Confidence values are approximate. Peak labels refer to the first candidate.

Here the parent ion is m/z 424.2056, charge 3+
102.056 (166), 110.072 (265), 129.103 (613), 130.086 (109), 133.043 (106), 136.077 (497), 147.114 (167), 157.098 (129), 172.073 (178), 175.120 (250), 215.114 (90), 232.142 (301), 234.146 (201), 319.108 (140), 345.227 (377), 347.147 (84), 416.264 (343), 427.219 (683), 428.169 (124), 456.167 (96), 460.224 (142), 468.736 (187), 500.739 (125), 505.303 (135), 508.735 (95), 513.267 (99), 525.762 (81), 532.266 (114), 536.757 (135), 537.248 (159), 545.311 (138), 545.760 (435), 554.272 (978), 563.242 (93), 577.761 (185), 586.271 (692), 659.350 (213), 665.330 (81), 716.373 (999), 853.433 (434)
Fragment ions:
- y1, 175.12
- y2, 232.14
- y3, 345.23
- y4, 416.26
- y5, 545.31
- y6, 659.35
- y7, 716.37
- y8, 853.43
- y8²⁺, 427.22
- y9²⁺, 500.74
- y11²⁺, 586.27
- b2, 157.10
- y2-NH3, 215.11
- y9-CH4SO²⁺, 468.74
- y11-CH4SO²⁺, 554.27
- y11-NH3²⁺, 577.76
- a2, 129.10
- GN internal, 172.07
- GNM[Oxidation] internal, 319.11
- GNM[Oxidation]H internal, 456.17
- imm E, 102.06
- imm H, 110.07
Hits:
1. VGNM[Oxidation]HGNEALGR (99%)
Precursor error: +5.1 ppm; Measured neutral mass: 1269.595 Da; Peptide ends: one end was not made by the enzyme

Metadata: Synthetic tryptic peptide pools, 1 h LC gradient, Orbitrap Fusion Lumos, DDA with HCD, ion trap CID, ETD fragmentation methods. The sample: run type: standard; material: synthetic tryptic peptide pool. Dissociation method: HCD. The sample consists of synthetic peptides.